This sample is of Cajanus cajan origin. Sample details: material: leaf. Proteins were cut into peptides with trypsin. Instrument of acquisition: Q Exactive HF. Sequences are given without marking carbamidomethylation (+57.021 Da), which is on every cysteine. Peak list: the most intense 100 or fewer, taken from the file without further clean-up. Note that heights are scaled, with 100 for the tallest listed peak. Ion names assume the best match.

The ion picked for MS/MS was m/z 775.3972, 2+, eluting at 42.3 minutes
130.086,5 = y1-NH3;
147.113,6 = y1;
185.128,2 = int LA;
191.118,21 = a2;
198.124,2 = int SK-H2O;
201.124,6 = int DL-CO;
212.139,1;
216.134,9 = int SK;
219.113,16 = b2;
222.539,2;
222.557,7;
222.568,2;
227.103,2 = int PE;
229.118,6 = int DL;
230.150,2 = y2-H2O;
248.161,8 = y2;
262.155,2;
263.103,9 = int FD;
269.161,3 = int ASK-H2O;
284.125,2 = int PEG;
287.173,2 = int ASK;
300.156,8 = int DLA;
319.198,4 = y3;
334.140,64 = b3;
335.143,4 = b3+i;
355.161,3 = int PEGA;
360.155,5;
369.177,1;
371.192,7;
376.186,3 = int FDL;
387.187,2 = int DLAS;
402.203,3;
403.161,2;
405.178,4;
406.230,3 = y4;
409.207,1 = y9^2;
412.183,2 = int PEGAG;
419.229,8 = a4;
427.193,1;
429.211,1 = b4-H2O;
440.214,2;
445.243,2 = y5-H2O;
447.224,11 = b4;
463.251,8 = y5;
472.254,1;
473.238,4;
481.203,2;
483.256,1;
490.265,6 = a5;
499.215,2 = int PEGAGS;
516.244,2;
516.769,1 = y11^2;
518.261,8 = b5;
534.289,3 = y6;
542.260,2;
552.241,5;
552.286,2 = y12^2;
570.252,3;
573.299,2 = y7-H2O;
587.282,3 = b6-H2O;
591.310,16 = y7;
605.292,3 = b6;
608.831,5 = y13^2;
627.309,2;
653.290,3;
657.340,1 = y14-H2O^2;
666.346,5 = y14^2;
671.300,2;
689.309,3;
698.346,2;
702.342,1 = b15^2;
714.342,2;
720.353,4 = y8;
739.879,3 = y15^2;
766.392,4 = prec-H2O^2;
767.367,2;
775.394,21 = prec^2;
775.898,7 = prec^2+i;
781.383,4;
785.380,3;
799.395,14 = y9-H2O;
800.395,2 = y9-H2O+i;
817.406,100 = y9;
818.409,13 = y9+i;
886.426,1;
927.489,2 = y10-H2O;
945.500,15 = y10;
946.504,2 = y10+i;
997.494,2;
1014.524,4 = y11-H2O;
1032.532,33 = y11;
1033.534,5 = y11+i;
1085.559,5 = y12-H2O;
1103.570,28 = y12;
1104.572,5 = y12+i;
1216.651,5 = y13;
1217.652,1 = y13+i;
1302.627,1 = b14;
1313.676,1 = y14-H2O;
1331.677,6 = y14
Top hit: AFDLASKPEGAGSATK
Reliability: firm, 99%
Modified residues: none
Formula: C67H108N18O24
Monoisotopic mass: 1548.7784 Da
Mass error: +0.9 ppm
From protein: NAD(P)-binding domain-containing protein (KK1_033582, A0A151RQS3)
Position in protein: 297-312
Observed mass: 1548.780 Da